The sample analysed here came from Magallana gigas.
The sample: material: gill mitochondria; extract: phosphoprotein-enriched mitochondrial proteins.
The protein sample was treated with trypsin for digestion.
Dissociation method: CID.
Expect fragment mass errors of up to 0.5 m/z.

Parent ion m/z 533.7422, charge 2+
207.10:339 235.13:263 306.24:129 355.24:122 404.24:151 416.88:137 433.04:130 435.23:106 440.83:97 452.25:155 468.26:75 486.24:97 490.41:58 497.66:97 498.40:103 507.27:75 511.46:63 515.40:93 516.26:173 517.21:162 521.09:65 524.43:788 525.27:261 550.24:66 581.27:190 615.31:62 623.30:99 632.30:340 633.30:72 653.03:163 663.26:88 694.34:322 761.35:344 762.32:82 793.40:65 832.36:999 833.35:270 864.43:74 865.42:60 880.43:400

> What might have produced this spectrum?
SFAEDLNDR (confident, 99%)

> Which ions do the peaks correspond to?
y3 +NDR 404.24
y5 +DL 632.30
y6 +E 761.35
y7 +A 832.36
y7 2+ 416.88
y8 2+ +F 490.41
b2 +SF 235.13
b3 +A 306.24
b4 +E 435.23
b5 +D 550.24
b6 +L 663.26
y5-NH3 615.31
a2 207.10
a8 864.43
precursor-H2O 2+ 524.43
y5 isotope 633.30
y6 isotope 762.32
y7 isotope 833.35

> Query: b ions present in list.
b2, b3, b4, b5 and b6.

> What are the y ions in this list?
y3, y5, y6, y7 and y8.

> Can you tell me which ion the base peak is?
The ion at m/z 832.36 is y7, corresponding to the last 7 residues (AEDLNDR), charge 1+.

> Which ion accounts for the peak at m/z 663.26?
Ion: b6. m/z: 663.26. Corresponds to the first 6 residues (SFAEDL), charge 1+.